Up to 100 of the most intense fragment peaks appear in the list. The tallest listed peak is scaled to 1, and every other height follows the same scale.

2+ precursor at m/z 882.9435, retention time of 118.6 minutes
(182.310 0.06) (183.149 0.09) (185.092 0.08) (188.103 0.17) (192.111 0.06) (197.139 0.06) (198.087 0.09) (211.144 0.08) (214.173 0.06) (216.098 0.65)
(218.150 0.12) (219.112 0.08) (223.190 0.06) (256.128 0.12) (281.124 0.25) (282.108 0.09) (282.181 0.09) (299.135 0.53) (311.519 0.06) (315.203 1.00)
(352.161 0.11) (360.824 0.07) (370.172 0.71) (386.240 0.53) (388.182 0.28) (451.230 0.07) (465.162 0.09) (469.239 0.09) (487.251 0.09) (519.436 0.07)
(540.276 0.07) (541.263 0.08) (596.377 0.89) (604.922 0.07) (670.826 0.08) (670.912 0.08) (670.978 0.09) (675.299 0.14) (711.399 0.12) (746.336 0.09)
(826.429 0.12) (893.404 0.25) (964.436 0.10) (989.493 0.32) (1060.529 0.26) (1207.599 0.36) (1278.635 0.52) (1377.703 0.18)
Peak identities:
183.15 internal PI-CO
188.10 a2
198.09 b2-H2O
211.14 internal PI
216.10 b2
218.15 y2
219.11 internal AF
282.18 internal PIA
299.14 b3-H2O
315.20 y3
370.17 b4-H2O
386.24 y4
388.18 b4
465.16 internal AYDD
469.24 b5-H2O
487.25 b5
540.28 b6-H2O
541.26 b6-NH3
596.38 y6
711.40 y7
826.43 y8
989.49 y9
1060.53 y10
1207.60 y11
1278.64 y12
1377.70 y13
Assignment: NTTAVAFAYDDPIAPAK (secure, 99%)
Mods: none
Error: -0.3 ppm
Share of listed intensity explained: 78%
Cleavages seen: 12 of 16
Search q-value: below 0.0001
Protein: Large ribosomal subunit protein uL10 (rplJ, Q8KG17)
Residues: 78-94
Taxon: Chlorobaculum tepidum

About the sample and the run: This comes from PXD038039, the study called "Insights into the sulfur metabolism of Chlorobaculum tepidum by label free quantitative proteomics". The sample was obtained from Chlorobaculum tepidum TLS. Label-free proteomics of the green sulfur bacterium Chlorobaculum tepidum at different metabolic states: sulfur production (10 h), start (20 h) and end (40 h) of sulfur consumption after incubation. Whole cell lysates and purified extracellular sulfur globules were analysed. Sample details: material: whole cell lysate; time: 40 hours post incubation. Digestion: trypsin. Fragmented by HCD.